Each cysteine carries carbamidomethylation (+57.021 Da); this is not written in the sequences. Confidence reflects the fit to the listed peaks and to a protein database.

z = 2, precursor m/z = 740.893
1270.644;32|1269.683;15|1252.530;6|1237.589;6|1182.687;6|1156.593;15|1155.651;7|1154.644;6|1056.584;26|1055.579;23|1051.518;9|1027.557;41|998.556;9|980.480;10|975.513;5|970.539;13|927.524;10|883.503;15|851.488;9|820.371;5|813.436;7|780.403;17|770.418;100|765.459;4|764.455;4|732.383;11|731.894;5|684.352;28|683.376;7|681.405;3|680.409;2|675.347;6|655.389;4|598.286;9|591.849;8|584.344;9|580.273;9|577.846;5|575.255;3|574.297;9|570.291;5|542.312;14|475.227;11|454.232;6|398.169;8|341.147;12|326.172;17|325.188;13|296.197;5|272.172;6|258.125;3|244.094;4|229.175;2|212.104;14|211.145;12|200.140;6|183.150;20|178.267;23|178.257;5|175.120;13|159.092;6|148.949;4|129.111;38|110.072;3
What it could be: {"LPNEGSLPVVANRD": 0.99}
PTMs: none; Formula: C63H105N19O22; Matched intensity: 52%; Cleavages seen: 9 of 13; Protein: Probable D-ribose ABC transporter, permease protein (RHE_PF00215, Q2JZ80); Measured neutral mass: 1479.771 Da; Stretches of unproven order: P8-V9, A11-D14
Fragment ions:
770.418 → y7
1027.557 → y10
1270.644 → y12
684.352 → y13^2+
183.150 → a2
883.503 → y8
1156.593 → y11
212.104 → internal PN
325.188 → b3
970.539 → y9
211.145 → b2
341.147 → internal PNE
732.383 → parent-17^2+
475.227 → y4
574.297 → y5
580.273 → b6-18
598.286 → b6
398.169 → internal PNEG
454.232 → b4
675.347 → y13-18^2+
296.197 → internal PVV
570.291 → y11-17^2+
731.894 → parent-18^2+
244.094 → internal NE

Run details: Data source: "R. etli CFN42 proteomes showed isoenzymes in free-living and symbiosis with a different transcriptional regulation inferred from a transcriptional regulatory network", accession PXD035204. The sample under study is from Rhizobium etli CFN 42. Conditions of this sample: strain: CFN42; material: bacteroids from root nodules; setting: symbiosis with Phaseolus vulgaris; time: 18 days post-inoculation. The digesting enzyme was trypsin. The measurements used LTQ as the mass spectrometer and HCD for fragmentation.